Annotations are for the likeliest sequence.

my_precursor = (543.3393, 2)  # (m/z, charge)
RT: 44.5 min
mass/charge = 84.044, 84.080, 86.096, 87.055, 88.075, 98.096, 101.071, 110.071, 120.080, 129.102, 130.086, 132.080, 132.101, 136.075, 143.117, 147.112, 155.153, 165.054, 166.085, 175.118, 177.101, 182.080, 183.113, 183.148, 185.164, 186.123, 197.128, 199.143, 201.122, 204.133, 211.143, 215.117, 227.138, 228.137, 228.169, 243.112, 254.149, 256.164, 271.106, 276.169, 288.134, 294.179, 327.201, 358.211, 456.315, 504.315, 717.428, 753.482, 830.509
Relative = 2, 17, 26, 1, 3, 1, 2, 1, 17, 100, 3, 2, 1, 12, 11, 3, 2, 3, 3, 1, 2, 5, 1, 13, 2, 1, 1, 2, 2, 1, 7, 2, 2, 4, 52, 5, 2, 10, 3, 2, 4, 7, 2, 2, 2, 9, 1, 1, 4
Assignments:
mz,ion
129.102,a1
228.169,a2
86.096,immonium L/I
84.080,immonium K-NH3
120.080,immonium F
183.148,int(PI-CO)
256.164,b2
504.315,y4
211.143,int(PI)
294.179,y2
830.509,y7
147.112,y1
130.086,y1-NH3
327.201,int(VIN)
358.211,int(PIF)
276.169,y2-H2O
87.055,immonium N
717.428,y6
197.128,int(VP)
Candidate: [Carbamidomethyl]-VVINVPIFK 0.70; other 0.30

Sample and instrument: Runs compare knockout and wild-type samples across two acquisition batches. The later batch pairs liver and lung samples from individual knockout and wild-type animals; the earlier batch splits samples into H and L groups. Digestion enzyme: trypsin. Fragmented using HCD.